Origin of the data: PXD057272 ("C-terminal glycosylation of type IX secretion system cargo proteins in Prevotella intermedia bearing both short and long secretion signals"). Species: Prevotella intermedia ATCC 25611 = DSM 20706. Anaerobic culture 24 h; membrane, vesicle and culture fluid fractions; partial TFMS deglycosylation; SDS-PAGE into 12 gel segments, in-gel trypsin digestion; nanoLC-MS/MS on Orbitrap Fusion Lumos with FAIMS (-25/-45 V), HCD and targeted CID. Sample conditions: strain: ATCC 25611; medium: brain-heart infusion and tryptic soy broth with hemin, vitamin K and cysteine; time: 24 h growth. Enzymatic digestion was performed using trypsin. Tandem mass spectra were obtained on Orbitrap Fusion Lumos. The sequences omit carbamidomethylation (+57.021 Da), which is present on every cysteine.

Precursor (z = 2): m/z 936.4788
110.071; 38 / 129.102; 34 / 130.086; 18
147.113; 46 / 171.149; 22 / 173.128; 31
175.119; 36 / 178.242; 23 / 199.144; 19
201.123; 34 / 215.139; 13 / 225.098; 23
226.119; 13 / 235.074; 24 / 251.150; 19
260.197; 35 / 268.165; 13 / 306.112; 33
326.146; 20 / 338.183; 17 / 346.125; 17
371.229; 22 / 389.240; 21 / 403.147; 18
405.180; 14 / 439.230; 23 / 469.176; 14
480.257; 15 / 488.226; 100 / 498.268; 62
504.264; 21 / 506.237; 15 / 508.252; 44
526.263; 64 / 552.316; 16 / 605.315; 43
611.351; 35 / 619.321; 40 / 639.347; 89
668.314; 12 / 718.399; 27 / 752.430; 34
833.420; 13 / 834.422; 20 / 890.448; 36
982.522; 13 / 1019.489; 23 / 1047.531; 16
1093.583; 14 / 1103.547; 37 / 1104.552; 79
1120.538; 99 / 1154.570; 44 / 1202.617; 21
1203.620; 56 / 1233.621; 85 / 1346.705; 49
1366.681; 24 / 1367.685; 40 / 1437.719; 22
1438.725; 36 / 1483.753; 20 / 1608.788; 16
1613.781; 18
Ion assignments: 110.071 imm. H, 129.102 y_1-H2O, 130.086 y_1-NH3, 147.113 y_1, 173.128 a_2, 201.123 b_2, 215.139 IT internal, 225.098 SH internal, 251.150 HL internal, 260.197 y_2, 326.146 TSH internal, 338.183 SHL internal, 346.125 TDE internal, 371.229 y_3-H2O, 389.240 y_3, 403.147 TEGD internal, 439.230 ITSH internal, 498.268 a_5, 504.264 y_4, 508.252 b_5-H2O, 526.263 b_5, 605.315 y_5, 611.351 a_6, 639.347 b_6, 718.399 y_6, 752.430 b_7, 833.420 y_7, 890.448 y_8, 982.522 b_9, 1019.489 y_9, 1120.538 y_10, 1154.570 b_11, 1233.621 y_11, 1346.705 y_12
ID: SITSHLITEGDITDELK
Confidence: high
Mods: none; Calculated mass: 1870.9524 Da; Matched intensity: 59%; Cleavages seen: 13 of 16; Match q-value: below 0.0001; Source protein: SIR2 family protein (CTM58_09515, A0A2M8TWG6); Observed mass: 1870.943 Da